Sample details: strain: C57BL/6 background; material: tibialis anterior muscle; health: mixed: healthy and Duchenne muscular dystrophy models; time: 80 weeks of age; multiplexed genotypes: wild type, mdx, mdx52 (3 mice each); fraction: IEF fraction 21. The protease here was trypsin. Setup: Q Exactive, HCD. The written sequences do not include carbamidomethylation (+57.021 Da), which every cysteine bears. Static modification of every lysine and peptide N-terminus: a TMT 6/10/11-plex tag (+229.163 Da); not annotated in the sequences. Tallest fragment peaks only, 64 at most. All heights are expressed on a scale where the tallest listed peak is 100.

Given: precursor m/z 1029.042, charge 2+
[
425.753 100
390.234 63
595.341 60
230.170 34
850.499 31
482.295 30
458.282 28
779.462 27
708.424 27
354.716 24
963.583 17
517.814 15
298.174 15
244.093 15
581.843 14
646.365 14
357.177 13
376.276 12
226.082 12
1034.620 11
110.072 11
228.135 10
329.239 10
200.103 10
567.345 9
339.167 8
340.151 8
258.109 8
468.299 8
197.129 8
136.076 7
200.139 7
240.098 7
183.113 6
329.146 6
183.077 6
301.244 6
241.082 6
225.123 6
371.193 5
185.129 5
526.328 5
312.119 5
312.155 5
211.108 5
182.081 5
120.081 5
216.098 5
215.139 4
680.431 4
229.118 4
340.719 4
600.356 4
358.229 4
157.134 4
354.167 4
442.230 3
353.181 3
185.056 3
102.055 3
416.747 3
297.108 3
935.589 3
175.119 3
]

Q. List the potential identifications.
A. VEHIAALAQELNELDY
Estimated confidence: 99%

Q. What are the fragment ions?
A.
- 102.055: Imm-E
- 110.072: Imm-H
- 136.076: Imm-Y
- 182.081: y1
- 230.170: cleaved tag
- 297.108: y2
- 301.244: a1
- 329.146: internal AQE
- 329.239: b1
- 339.167: internal ELN-H2O
- 353.181: internal QEL-H2O
- 357.177: internal ELN
- 371.193: internal QEL
- 442.230: internal LAQE
- 458.282: b2
- 517.814: b8^2
- 567.345: a3
- 581.843: b9^2
- 595.341: b3
- 646.365: b10^2
- 680.431: a4
- 708.424: b4
- 779.462: b5
- 850.499: b6
- 935.589: a7
- 963.583: b7
- 1034.620: b8

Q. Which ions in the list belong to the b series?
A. b1, b2, b3, b4, b5, b6, b7, b8, b9 and b10.

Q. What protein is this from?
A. Alpha-actinin-3 (Actn3, O88990), residues 464 to 479.

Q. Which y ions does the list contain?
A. y1 and y2.

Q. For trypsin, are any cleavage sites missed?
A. No, none.